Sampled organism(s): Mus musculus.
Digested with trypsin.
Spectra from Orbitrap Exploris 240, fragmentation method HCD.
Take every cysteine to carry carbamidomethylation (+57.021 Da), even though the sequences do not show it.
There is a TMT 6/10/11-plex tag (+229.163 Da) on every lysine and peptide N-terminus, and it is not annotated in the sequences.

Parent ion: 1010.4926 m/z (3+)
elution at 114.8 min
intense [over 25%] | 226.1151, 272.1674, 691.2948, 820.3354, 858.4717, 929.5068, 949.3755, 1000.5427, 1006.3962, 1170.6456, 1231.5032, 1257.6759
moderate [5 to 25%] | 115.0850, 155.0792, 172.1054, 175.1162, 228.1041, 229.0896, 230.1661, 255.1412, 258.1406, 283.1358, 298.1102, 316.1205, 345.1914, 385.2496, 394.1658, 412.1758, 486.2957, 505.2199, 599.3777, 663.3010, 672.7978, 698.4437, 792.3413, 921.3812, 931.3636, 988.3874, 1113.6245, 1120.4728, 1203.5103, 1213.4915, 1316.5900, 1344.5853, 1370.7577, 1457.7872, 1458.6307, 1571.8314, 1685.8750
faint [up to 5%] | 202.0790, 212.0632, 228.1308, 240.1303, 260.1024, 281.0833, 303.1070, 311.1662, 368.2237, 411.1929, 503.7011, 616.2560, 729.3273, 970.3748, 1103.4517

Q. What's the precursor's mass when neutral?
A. Subtract 1.00728 from the m/z and multiply the result by 3: 3028.456 Da.

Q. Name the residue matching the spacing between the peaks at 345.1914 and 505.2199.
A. The spacing comes out at 160.0285. That corresponds to cysteine (C) with carbamidomethylation, residue mass 160.0306.

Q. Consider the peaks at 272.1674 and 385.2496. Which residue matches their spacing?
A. Spacing 113.0822 -> leucine or isoleucine (L/I), residue mass 113.0841.

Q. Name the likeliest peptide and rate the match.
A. DCWEEGPQLNNSISGLAACVLTLPR
Match probability: 99%

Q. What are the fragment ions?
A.
- 155.0792: int(GP)
- 175.1162: y(1)
- 202.0790: int(NS)
- 226.1151: int(PQ)
- 228.1308: int(LN)
- 229.0896: int(NN)
- 230.1661: cleaved tag
- 240.1303: int(ISG-H2O)
- 255.1412: y(2)-NH3
- 258.1406: int(ISG)
- 260.1024: int(CV)
- 272.1674: y(2)
- 283.1358: int(GPQ)
- 298.1102: int(NNS-H2O)
- 303.1070: int(AAC)
- 316.1205: int(NNS)
- 345.1914: b(1)
- 368.2237: y(3)-NH3
- 385.2496: y(3)
- 412.1758: int(EGPQ)
- 486.2957: y(4)
- 505.2199: b(2)
- 599.3777: y(5)
- 663.3010: a(3)
- 691.2948: b(3)
- 698.4437: y(6)
- 792.3413: a(4)
- 820.3354: b(4)
- 858.4717: y(7)
- 921.3812: a(5)
- 929.5068: y(8)
- 931.3636: b(5)-H2O
- 949.3755: b(5)
- 988.3874: b(6)-H2O
- 1000.5427: y(9)
- 1006.3962: b(6)
- 1103.4517: b(7)
- 1113.6245: y(10)
- 1170.6456: y(11)
- 1203.5103: a(8)
- 1213.4915: b(8)-H2O
- 1231.5032: b(8)
- 1257.6759: y(12)
- 1316.5900: a(9)
- 1344.5853: b(9)
- 1370.7577: y(13)
- 1457.7872: y(14)
- 1458.6307: b(10)
- 1571.8314: y(15)
- 1685.8750: y(16)

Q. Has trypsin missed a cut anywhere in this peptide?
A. None present.